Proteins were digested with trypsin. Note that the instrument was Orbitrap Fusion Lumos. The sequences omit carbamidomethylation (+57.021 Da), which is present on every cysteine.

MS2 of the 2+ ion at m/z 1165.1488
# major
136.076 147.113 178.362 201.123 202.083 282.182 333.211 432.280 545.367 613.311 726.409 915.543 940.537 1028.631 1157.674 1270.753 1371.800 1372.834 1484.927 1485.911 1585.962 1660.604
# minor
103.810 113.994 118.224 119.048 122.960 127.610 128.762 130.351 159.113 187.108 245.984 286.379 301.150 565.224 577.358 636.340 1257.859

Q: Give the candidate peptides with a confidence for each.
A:
#1 LSVNSENTITLEIQELLVSVK	firm

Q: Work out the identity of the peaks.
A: y1 at 147.113 | y3 at 333.211 | y4 at 432.280 | y5 at 545.367 | y8 at 915.543 | y9 at 1028.631 | y10 at 1157.674 | y11 at 1270.753 | y12 at 1371.800 | y14 at 1585.962 | b2 at 201.123 | b3-H2O at 282.182 | internal SV-CO at 159.113 | internal SV at 187.108 | internal NS at 202.083 | internal SVN at 301.150

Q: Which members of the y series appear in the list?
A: y1, y3, y4, y5, y8, y9, y10, y11, y12 and y14.

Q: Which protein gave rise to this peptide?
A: Lipoprotein, putative (VC_2298, Q9KPR8), residues 109 to 129.

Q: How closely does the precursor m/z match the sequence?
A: Calculated m/z 1165.1467 implies an error of +1.8 ppm.

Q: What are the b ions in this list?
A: b2.